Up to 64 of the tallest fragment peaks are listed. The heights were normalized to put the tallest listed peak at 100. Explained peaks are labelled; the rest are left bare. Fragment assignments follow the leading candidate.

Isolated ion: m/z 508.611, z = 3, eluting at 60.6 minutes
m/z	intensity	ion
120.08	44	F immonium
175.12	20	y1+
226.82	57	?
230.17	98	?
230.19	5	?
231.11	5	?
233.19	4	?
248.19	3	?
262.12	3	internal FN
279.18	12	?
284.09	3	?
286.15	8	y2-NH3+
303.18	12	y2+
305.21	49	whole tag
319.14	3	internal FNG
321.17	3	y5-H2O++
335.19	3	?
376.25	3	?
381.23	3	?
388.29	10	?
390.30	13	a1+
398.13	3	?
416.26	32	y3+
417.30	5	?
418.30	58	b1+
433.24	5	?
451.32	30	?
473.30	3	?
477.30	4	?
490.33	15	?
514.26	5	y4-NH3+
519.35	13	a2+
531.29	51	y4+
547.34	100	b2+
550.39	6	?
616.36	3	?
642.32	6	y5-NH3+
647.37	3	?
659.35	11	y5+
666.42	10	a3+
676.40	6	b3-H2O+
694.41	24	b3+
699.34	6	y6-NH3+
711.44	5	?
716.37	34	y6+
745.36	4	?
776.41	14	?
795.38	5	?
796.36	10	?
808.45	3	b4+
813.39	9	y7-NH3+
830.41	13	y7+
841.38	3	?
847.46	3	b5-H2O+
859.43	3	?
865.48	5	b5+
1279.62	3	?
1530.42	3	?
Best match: [TMTpro]-LEFNGQDLQR
Estimated confidence: secure
Competing matches: nothing close
Modifications: a TMTpro tag on the N-terminus
Formula: C60[13C]7H107N17[15N]2O21
Theoretical neutral mass: 1522.8064 Da
Cleavages seen: 9 of 9
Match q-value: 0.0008
Order not shown by the fragments: none

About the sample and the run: The protein sample was treated with trypsin for digestion. Analysis was carried out on Orbitrap Fusion Lumos.